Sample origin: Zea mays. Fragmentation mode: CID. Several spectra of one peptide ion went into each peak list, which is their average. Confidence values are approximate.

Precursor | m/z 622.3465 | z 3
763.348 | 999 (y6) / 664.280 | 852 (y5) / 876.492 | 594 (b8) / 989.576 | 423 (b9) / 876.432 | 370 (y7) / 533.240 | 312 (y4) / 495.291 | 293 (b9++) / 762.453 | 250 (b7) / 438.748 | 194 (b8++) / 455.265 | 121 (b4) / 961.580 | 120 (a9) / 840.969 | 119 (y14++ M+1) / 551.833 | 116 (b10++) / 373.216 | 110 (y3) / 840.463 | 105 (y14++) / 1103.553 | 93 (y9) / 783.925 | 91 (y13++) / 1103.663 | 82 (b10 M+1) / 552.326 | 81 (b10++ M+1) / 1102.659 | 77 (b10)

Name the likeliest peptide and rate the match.
1) GQLRPPINLLVMC(cam)PTR	confident

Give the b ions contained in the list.
b4, b7, b8, b9 and b10.

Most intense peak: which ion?
The ion at m/z 763.348 is y6, corresponding to the last 6 residues (VMCPTR), charge 1+.